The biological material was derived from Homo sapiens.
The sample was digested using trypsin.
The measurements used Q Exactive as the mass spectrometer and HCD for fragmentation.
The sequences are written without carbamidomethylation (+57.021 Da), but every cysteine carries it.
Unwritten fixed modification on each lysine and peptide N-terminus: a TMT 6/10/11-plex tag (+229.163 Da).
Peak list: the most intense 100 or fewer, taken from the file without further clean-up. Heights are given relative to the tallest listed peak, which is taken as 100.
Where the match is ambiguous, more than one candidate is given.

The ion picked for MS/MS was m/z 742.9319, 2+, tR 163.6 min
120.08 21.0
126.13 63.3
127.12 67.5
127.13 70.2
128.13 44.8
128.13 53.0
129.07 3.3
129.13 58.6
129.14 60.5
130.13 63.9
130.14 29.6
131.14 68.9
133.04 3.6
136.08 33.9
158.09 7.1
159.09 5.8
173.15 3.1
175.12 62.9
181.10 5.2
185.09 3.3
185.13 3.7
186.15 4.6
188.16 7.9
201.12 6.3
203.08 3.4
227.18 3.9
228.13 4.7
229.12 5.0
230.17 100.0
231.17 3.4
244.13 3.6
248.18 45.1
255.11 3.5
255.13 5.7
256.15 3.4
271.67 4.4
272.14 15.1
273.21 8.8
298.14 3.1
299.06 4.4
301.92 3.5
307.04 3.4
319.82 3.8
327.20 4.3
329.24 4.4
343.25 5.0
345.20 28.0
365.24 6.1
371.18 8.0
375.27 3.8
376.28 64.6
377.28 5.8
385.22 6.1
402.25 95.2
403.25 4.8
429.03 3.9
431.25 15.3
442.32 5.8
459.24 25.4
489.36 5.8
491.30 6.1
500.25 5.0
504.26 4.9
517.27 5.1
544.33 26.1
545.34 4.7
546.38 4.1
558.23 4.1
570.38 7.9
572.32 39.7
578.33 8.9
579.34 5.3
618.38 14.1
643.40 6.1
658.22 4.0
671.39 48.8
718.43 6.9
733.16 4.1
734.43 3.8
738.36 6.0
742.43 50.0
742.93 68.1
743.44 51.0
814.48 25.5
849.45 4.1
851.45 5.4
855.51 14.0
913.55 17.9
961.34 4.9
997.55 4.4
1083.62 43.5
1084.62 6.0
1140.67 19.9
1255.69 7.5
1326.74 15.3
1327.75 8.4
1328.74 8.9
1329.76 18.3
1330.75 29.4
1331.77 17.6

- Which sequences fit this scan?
  DNLVAILDINR
Confidence: confident, 99%

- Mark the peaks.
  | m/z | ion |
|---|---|
| 230.17 | cleaved tag |
| 402.25 | y(3) |
| 127.13 | tag reporter |
| 131.14 | tag reporter |
| 742.93 | parent++ |
| 127.12 | tag reporter |
| 130.13 | tag reporter |
| 126.13 | tag reporter |
| 175.12 | y(1) |
| 129.14 | tag reporter |
| 129.13 | tag reporter |
| 128.13 | tag reporter |
| 743.44 | parent++ M+1 |
| 671.39 | b(4) |
| 128.13 | tag reporter |
| 1083.62 | b(8) |
| 572.32 | b(3) |
| 130.14 | tag reporter |
| 345.20 | b(1) |
| 544.33 | a(3) |
| 814.48 | y(7) |
| 459.24 | b(2) |
| 1140.67 | y(10) |
| 913.55 | y(8) |
| 431.25 | a(2) |
| 272.14 | y(2)-NH3 |
| 855.51 | b(6) |
| 158.09 | y(1)-NH3 |
| 201.12 | int LD-CO |
| 643.40 | a(4) |
| 385.22 | y(3)-NH3 |
| 517.27 | y(4) |
| 229.12 | int LD |
| 500.25 | y(4)-NH3 |
| 403.25 | y(3) M+1 |
| 228.13 | int NL |
| 545.34 | a(3) M+1 |
| 327.20 | int NLV |
| 227.18 | int IL |
| 734.43 | parent-NH3++ |
| 185.13 | int AI |
| 231.17 | cleaved tag M+1 |

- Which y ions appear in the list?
  y1, y3, y4, y7, y8 and y10.

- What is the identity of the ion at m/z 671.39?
  Ion: b(4). m/z: 671.39. Corresponds to the first 4 residues (DNLV), charge 1+.